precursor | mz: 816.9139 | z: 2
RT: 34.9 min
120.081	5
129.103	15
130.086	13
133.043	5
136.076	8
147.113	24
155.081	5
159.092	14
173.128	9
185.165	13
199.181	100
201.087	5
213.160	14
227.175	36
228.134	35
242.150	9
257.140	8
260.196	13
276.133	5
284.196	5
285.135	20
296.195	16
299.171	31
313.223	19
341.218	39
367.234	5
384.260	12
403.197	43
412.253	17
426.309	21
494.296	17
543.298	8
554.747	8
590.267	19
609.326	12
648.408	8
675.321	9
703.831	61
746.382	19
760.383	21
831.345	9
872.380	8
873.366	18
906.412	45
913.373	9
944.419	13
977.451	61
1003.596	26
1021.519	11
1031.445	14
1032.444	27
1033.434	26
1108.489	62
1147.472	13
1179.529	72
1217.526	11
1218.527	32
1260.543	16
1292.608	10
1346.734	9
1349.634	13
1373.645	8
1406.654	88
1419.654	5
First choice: LIGGLAMAC[+57.0215]HDSFLK
Chance of being right: 0.99
Mods: carbamidomethylation on C9 | Precursor error: -1.9 ppm | Bonds covered: 12 of 14 | Neutral mass: 1631.813 Da
Labelled peaks: immonium F at 120.08, y1-H2O at 129.10, y1-NH3 at 130.09, immonium C(cam) at 133.04, y1 at 147.11, a2 at 199.18, b2 at 227.18, internal IGG at 228.13, internal GLA at 242.15, y2 at 260.20, b3 at 284.20, internal GGLA at 299.17, a4 at 313.22, b4 at 341.22, y4 at 494.30, y9 2+ at 554.75, y10 2+ at 590.27, y5 at 609.33, y12 2+ at 675.32, y13 2+ at 703.83, y6 at 746.38, y7 at 906.41, y8 at 977.45, y9 at 1108.49, y10 at 1179.53, y11 at 1292.61, y12 at 1349.63, b13 at 1373.65, y13 at 1406.65

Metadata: The sample under study is from Homo sapiens. Sample conditions: run type: fraction series; strain: MHCC97H; material: cells; health: hepatocellular carcinoma; method: Q Exactive, data-dependent LC-MS/MS; fraction: fraction 17. Fragmented by HCD.